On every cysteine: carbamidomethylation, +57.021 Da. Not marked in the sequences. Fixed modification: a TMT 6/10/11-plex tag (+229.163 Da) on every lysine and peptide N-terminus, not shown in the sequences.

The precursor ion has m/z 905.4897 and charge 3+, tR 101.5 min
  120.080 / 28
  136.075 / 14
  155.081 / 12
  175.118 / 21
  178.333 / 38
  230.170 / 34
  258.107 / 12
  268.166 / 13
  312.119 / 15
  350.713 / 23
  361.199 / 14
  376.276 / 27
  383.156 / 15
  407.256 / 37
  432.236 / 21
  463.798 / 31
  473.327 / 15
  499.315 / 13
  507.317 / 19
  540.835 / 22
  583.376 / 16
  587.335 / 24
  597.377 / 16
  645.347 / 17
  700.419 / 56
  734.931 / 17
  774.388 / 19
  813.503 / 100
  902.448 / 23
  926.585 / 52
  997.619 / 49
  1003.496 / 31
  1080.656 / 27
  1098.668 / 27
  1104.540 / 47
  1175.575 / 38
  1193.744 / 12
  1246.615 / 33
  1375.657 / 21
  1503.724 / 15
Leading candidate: TQQLLLATLQEAATTQENVAWR
Est. probability: 99%
PTMs: only the fixed ones
Formula: C116[13C]4H197N32[15N]O38
Theoretical neutral mass: 2713.4602 Da
Precursor error: -4.8 ppm
Share of listed intensity explained: 65%
Source protein: Ubiquinol-cytochrome-c reductase complex assembly factor 3 (UQCC3, Q6UW78)
Location: 56-77
Measured neutral mass: 2713.447 Da
Fragment ions:
175.118,y1
361.199,y2
432.236,y3
645.347,y5
774.388,y6
902.448,y7
1003.496,y8
1104.540,y9
1175.575,y10
1246.615,y11
1375.657,y12
1503.724,y13
587.335,b3
700.419,b4
813.503,b5
926.585,b6
997.619,b7
1098.668,b8
1080.656,b8-H2O
1193.744,b9-H2O
258.107,internal QE
230.170,tag ion

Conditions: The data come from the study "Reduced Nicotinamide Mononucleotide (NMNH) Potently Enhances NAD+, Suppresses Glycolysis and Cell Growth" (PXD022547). This one is from Homo sapiens. The peptides come from proteins digested with trypsin. Instrument and fragmentation method: Orbitrap Fusion Lumos, HCD.